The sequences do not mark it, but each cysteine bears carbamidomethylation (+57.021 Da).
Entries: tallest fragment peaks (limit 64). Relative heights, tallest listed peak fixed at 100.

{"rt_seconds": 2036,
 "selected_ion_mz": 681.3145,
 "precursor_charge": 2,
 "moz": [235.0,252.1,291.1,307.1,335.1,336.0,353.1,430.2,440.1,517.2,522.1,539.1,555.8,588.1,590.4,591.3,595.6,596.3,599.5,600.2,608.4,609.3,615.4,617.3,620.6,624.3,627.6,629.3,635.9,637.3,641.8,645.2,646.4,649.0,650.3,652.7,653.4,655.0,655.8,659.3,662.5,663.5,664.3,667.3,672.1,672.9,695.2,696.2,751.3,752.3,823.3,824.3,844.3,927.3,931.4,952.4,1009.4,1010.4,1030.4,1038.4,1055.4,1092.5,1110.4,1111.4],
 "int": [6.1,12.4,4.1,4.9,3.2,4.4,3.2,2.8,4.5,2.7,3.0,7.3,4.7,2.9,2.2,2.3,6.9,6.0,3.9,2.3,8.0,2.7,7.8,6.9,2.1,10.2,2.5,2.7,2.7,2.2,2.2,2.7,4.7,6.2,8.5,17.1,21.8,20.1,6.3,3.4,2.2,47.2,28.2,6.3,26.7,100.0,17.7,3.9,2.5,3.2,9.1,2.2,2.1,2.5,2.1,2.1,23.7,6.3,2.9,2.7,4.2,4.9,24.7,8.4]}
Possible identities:
1. NHTGEKPYQCK [99%]
PTMs: only the fixed ones
Measured neutral mass: 1360.614 Da
Fragment matches: 235.0: b2-NH3, 252.1: b2, 307.1: y2, 335.1: b3-H2O, 336.0: b3-NH3, 353.1: b3, 522.1: b5-NH3, 539.1: b5, 608.4: b10^2, 624.3: y10^2, 650.3: b6-NH3, 667.3: b6, 672.1: parent-H2O^2, 695.2: y5, 696.2: y5 iso1, 823.3: y6, 824.3: y6 iso1, 927.3: b8, 952.4: y7, 1009.4: y8, 1010.4: y8 iso1, 1038.4: b9-NH3, 1055.4: b9, 1092.5: y9-H2O, 1110.4: y9, 1111.4: y9 iso1

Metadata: Experimental condition: run type: standard; material: synthetic tryptic peptide pool. The measurements used Orbitrap Fusion ETD as the mass spectrometer and CID for fragmentation. Low-resolution MS/MS; allow 0.5 m/z on fragment masses. Source: synthetic peptides.